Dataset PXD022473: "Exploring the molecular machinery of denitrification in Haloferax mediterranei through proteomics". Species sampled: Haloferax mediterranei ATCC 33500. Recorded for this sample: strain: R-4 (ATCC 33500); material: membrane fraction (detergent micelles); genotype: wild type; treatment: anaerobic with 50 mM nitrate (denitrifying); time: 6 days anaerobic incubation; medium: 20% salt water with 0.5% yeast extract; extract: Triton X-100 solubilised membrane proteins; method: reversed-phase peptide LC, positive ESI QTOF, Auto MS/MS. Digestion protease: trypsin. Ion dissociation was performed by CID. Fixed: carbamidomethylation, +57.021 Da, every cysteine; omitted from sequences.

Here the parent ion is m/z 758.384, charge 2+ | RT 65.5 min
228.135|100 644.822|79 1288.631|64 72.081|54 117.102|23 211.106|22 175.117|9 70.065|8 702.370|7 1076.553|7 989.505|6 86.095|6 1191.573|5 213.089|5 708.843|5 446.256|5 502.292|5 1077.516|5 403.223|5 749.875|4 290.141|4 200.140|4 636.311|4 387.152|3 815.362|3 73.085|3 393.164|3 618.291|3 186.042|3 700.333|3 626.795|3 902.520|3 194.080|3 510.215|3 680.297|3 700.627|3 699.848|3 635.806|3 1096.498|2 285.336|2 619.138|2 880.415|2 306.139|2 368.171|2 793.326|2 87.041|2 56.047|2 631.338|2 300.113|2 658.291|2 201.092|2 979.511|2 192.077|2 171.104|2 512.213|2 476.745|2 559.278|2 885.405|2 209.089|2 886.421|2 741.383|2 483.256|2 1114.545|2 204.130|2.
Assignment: VQPDSSSLAEVLDR
Confidence in the match: 0.99
Elemental formula: C63H106N18O25
Theoretical neutral mass: 1514.7577 Da
Explained intensity: 78%
Bonds covered: 11 of 13
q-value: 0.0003
Protein match: Gas vesicle protein A (gvpA, P23761)
Stretches of unproven order: S6-L8
Peak labels: 70.065 is Imm-P, 72.081 is Imm-V, 73.085 is Imm-V M+1, 86.095 is Imm-L/I, 175.117 is y1, 200.140 is a2, 211.106 is b2-NH3, 228.135 is b2, 290.141 is y2, 403.223 is y3, 502.292 is y4, 510.215 is b5-NH3, 631.338 is y5, 635.806 is y12-H2O++, 636.311 is y12-NH3++, 644.822 is y12++, 699.848 is y13-H2O++, 700.333 is y13-NH3++, 702.370 is y6, 708.843 is y13++, 749.875 is precursor-NH3++, 885.405 is b9, 989.505 is y9, 1076.553 is y10, 1096.498 is b11-NH3, 1191.573 is y11, 1288.631 is y12